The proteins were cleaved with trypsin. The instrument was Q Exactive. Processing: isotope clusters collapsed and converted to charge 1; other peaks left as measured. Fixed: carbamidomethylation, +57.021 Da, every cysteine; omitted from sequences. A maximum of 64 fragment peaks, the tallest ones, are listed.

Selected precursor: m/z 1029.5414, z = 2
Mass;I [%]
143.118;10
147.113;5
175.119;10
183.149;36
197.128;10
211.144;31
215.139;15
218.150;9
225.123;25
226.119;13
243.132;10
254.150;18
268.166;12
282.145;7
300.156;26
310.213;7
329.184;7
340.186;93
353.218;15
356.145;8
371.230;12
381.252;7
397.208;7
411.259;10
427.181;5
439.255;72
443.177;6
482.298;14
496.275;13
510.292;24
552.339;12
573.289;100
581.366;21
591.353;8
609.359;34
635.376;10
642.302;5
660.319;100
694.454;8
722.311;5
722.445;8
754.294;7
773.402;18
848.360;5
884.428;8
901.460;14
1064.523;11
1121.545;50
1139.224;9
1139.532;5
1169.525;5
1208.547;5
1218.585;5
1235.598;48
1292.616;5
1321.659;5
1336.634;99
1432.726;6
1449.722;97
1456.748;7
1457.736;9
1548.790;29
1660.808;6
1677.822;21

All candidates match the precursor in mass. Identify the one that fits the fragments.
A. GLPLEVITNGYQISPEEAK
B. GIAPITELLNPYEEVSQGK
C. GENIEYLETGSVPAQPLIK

GLPLEVITNGYQISPEEAK, option A. Count the b and y ions that match: 18 for A, 1 for B and 2 for C.

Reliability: 0.99
Ion assignments:
573.289,y5
660.319,y6
1336.634,y12
1449.722,y13
340.186,internal PLE
439.255,internal PLEV
1121.545,y10
1235.598,y11
183.149,internal LP-CO
609.359,b6
211.144,internal LP
1548.790,y14
225.123,internal LE-H2O
510.292,b5
1677.822,y15
581.366,a6
773.402,y7
215.139,internal IT
901.460,y8
482.298,a5
268.166,b3
552.339,internal PLEVI
1064.523,y9
143.118,a2
197.128,internal IT-H2O
243.132,internal LE
218.150,y2
356.145,internal PEE
884.428,y8-NH3
722.445,b7
591.353,b6-H2O
694.454,a7
329.184,y3-H2O
381.252,b4
443.177,internal SPEE
1660.808,y15-NH3
427.181,internal PEEA
147.113,y1
642.302,y6-H2O